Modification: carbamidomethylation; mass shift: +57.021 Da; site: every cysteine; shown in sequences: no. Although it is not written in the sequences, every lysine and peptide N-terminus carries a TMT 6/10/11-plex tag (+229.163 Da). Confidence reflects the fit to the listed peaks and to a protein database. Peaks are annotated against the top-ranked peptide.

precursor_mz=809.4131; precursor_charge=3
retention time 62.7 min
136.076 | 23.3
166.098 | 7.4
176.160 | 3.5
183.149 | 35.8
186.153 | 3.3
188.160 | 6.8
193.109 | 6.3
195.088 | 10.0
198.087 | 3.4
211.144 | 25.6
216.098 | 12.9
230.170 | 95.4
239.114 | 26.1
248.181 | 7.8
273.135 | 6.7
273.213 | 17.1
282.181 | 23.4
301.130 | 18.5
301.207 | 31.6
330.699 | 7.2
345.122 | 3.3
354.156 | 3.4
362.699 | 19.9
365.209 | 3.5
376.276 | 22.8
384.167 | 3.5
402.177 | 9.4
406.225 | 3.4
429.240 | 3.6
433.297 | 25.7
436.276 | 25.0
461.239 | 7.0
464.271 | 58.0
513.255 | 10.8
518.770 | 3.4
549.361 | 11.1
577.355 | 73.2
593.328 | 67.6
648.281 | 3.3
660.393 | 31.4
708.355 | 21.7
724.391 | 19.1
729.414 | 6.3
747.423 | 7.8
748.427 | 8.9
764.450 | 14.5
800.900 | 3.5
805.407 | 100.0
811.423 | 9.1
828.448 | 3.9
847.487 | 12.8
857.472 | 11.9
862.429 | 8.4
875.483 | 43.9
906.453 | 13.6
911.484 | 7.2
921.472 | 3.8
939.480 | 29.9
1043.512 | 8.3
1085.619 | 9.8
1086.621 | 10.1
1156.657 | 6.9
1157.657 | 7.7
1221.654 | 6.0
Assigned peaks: y1 +K 376.276 | y2 +G 433.297 | y3 +C 593.328 | y4 +D 708.355 | y5 +P 805.407 | y6 +T 906.453 | y7 +H 1043.512 | b1 +A 301.207 | b2 +Y 464.271 | b3 +L 577.355 | b4 +M(ox) 724.391 | b5 +S 811.423 | b6 +Q 939.480 | y7-H2O^2 513.255 | b4-CH4SO 660.393 | b5-CH4SO 747.423 | b6-CH4SO 875.483 | b6-H2O 921.472 | b8-CH4SO 1085.619 | b9-CH4SO 1156.657 | a1 273.213 | a2 436.276 | a3 549.361 | a6 911.484 | int(PL-CO) 183.149 | int(SQ-H2O) 198.087 | int(PL) 211.144 | int(SQ) 216.098 | int(HT) 239.114 | int(YH-CO) 273.135 | int(PLA) 282.181 | int(YH) 301.130 | int(YHT-H2O) 384.167 | int(YHT) 402.177 | imm Y 136.076 | whole tag 230.170 | b8-CH4SO M+1 1086.621 | b9-CH4SO M+1 1157.657
Top candidate: AYLM(ox)SQPLAYHTPDCGK
Confidence: very strong
Modifications: oxidation on M4 | Precursor error: -0.0 ppm | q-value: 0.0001 | Precursor neutral mass: 2425.217 Da | Order taken from the database: P7-Y10

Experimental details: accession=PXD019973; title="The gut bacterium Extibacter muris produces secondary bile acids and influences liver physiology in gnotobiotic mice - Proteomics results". Species sampled: Mus musculus. Recorded for this sample: material: liver. Protease for the digest: trypsin. Which instrument? Q Exactive HF.